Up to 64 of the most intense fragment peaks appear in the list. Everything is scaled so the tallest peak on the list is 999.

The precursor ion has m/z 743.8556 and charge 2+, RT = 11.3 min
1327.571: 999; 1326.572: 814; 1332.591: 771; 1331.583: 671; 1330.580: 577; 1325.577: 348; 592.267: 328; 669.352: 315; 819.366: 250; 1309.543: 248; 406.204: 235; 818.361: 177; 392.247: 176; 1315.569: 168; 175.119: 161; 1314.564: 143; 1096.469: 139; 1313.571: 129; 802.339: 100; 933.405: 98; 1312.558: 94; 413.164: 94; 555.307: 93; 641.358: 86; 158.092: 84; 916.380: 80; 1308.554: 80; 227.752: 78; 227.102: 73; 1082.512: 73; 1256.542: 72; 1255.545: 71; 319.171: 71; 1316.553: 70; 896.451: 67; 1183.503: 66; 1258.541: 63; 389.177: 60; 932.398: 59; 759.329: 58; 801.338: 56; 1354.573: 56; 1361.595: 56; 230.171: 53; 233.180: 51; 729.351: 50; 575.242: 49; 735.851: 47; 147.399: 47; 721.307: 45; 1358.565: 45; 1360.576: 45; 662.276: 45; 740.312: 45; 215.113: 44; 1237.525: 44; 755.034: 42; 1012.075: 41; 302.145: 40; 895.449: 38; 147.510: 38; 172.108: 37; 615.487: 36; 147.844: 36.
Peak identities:
ion	m/z
y1	175.119
y3	319.171
y4	406.204
y6	592.267
y7	721.307
y8	818.361
y9	932.398
b1	392.247
b2	555.307
b3	669.352
b5	895.449
y1-NH3	158.092
y2-NH3	215.113
y3-NH3	302.145
y4-NH3	389.177
y6-NH3	575.242
y8-NH3	801.338
a3	641.358
internal PEGE	413.164
Top hit: (tmtpro)-SYNPEGESSGR 90%
PTMs: a TMTpro tag on the N-terminus
Chemical formula: C55[13C]7H96N16[15N]2O24
Precursor mass error: -3.6 ppm
Share of listed intensity explained: 23%
Bond coverage: 8 of 10
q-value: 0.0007
Observed mass: 1485.697 Da
Order not shown by the fragments: G6-E7, S9-G10

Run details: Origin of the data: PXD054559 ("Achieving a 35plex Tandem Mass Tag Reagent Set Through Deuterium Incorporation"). Taxonomy: Homo sapiens. Experimental condition: material: cells. Proteins were proteolysed with trypsin. Which fragmentation method? HCD.